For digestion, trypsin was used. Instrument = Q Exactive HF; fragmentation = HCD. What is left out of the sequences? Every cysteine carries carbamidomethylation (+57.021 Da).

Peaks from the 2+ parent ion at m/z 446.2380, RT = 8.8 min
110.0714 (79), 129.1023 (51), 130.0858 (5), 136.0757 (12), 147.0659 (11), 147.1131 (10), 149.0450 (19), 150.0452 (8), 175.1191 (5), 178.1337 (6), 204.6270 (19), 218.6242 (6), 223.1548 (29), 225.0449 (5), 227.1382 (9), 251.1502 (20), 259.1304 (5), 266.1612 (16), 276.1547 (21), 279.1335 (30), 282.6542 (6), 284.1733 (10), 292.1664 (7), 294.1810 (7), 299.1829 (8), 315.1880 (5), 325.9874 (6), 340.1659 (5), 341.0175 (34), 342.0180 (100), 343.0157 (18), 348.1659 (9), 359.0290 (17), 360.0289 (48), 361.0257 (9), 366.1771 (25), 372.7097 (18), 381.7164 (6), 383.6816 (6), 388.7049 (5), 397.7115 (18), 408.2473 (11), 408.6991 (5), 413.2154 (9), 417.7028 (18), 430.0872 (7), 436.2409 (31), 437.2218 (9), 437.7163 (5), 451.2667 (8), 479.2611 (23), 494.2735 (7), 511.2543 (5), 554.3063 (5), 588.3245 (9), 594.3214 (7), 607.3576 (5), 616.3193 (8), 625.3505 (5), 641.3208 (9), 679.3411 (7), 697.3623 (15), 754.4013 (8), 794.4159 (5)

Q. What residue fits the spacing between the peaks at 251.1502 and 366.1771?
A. Peak-to-peak difference 115.0269; matches aspartate (D), residue mass 115.0269.

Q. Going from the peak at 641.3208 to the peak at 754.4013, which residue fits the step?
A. The difference is 113.0805, which corresponds to leucine or isoleucine (L/I), residue mass 113.0841.

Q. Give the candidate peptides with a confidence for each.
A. HLDEHLK [85%]; alternatively other [15%]

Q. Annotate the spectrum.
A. 147.1131 -> y1; 641.3208 -> y5; 754.4013 -> y6; 251.1502 -> b2; 366.1771 -> b3; 129.1023 -> y1-H2O; 130.0858 -> y1-NH3; 348.1659 -> b3-H2O; 223.1548 -> a2; 110.0714 -> imm(H)

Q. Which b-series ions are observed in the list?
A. b2 and b3.

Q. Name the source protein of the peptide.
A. Nesprin-2 (SYNE2, F1MF78), residues 1383 to 1389.